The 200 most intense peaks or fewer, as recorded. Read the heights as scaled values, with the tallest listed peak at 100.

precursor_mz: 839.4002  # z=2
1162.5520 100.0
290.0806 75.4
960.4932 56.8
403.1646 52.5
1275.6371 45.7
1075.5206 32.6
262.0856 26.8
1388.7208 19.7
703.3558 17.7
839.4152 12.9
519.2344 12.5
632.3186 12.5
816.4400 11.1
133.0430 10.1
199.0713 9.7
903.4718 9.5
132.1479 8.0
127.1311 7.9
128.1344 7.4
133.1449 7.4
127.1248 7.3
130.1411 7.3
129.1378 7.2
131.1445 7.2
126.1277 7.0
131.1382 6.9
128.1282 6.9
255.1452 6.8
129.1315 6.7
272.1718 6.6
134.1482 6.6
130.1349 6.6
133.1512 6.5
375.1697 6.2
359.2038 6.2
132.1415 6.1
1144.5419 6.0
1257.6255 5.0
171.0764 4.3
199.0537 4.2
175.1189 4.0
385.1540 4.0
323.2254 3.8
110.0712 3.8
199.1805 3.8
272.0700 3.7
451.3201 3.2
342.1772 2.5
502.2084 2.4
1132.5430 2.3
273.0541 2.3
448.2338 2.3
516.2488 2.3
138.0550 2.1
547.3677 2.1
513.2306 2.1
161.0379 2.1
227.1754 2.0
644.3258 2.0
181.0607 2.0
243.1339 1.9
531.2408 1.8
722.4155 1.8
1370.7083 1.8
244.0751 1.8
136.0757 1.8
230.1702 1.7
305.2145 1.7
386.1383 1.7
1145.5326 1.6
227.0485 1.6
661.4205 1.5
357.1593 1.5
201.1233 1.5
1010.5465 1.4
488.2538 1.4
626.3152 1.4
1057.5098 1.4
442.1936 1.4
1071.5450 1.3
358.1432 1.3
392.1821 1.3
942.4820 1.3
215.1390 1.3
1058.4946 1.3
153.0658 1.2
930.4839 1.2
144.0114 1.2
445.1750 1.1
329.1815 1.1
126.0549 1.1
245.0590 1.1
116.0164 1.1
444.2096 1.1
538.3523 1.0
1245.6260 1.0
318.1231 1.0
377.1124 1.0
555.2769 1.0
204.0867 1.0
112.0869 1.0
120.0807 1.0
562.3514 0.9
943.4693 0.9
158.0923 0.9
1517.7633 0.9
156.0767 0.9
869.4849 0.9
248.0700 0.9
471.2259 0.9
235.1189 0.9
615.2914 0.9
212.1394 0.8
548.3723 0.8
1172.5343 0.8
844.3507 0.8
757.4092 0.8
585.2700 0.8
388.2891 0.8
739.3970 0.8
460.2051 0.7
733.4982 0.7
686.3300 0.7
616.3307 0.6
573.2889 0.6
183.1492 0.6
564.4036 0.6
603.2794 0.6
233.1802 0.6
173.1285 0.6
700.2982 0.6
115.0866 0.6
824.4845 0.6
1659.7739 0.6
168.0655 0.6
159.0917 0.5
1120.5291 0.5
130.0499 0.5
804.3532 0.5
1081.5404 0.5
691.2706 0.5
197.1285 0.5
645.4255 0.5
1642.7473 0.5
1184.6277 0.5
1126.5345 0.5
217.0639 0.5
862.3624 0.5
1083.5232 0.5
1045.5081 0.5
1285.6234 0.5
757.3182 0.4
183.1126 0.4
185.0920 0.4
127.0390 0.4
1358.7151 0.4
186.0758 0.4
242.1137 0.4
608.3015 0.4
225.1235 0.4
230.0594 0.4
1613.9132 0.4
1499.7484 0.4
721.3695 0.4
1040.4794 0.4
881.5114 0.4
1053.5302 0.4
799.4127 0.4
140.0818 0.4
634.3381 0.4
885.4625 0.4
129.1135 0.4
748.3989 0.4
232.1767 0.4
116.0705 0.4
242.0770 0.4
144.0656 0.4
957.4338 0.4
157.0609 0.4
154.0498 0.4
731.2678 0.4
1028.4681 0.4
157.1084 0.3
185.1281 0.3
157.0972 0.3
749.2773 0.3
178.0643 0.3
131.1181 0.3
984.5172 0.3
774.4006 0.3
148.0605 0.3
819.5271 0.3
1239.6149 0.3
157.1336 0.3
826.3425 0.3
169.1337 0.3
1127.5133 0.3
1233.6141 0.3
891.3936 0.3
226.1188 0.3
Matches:
- C[Carbamidomethyl]ELLSDGSLAIC[Carbamidomethyl]SPR (near certain, 99%)
Modified residues: carbamidomethylation on C1 and carbamidomethylation on C12; Elemental formula: C68H116N20O25S2; Mass error: -0.2 ppm; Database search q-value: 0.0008; Protein's organism: Rattus norvegicus; Measured neutral mass: 1676.786 Da; Order not shown by the fragments: none
Labelled peaks: 112.0869 immonium R-17, 126.1277 reporter, 127.1248 reporter, 127.1311 reporter, 128.1282 reporter, 128.1344 reporter, 129.1135 immonium R, 129.1315 reporter, 129.1378 reporter, 130.1349 reporter, 130.1411 reporter, 131.1382 reporter, 131.1445 reporter, 132.1415 reporter, 132.1479 reporter, 133.0430 immonium C(cam), 133.1449 reporter, 133.1512 reporter, 134.1482 reporter, 157.0972 int SP-28, 157.1084 y1-18, 157.1336 int LA-28, 158.0923 y1-17, 173.1285 int LS-28, 175.1189 y1, 183.1126 int LS-18, 185.0920 int SP, 185.1281 int LA, 199.1805 int LL-28, 201.1233 int LS, 215.1390 int EL-28, 225.1235 int EL-18, 227.1754 int LL, 230.0594 int C[Carbamidomethyl]S-18, 243.1339 int EL, 248.0700 int C[Carbamidomethyl]S, 255.1452 y2-17, 262.0856 a2, 272.0700 b2-18, 272.1718 y2, 290.0806 b2, 329.1815 int GSLA, 342.1772 y3-17, 359.2038 y3, 375.1697 a3, 385.1540 b3-18, 403.1646 b3, 488.2538 a4, 502.2084 y4-17, 516.2488 b4, 519.2344 y4, 585.2700 b5-18, 603.2794 b5, 615.2914 y5-17, 632.3186 y5, 686.3300 y6-17, 700.2982 b6-18, 703.3558 y6, 757.3182 b7-18, 799.4127 y7-17, 816.4400 y7, 844.3507 b8-18, 862.3624 b8, 885.4625 y8-18, 903.4718 y8, 942.4820 y9-18, 943.4693 y9-17, 957.4338 b9-18, 960.4932 y9, 1028.4681 b10-18, 1057.5098 y10-18, 1058.4946 y10-17, 1075.5206 y10, 1144.5419 y11-18, 1162.5520 y11, 1257.6255 y12-18, 1275.6371 y12, 1370.7083 y13-18, 1388.7208 y13, 1499.7484 y14-18, 1517.7633 y14

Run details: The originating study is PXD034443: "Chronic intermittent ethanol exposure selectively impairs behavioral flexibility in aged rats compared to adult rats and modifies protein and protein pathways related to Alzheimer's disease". The specimen is from Rattus norvegicus. Recorded for this sample: material: hippocampus; time: young adult (8 weeks old at start); tmt mix: ethanol gavage and water gavage rats; fraction: 11. The proteins had been digested by trypsin. The instrument was Q Exactive HF.